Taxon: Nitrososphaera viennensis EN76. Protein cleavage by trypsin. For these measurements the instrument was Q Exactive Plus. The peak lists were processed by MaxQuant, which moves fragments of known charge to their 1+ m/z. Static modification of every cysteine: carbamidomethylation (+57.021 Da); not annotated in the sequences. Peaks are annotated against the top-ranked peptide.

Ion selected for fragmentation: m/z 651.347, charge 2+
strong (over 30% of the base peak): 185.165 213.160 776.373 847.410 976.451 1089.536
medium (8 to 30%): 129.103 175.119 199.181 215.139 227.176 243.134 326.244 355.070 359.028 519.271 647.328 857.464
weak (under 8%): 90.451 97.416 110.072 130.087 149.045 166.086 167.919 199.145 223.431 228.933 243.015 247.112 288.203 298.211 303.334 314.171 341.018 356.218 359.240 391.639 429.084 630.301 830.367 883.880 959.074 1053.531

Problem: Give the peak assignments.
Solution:
175.12: y1
288.20: y2
359.24: y3
519.27: y4
647.33: y5
776.37: y6
847.41: y7
976.45: y8
1089.54: y9
213.16: b2
326.24: b3
630.30: y5-NH3
185.17: a2
199.18: internal LL-CO
215.14: internal LE-CO
227.18: internal LL
243.13: internal LE
314.17: internal LEA
356.22: internal LLE

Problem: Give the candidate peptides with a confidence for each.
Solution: {"VLLEAEQCAIR": 0.99}

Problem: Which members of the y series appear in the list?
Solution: y1, y2, y3, y4, y5, y6, y7, y8 and y9.

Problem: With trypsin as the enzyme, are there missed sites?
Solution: The peptide contains none.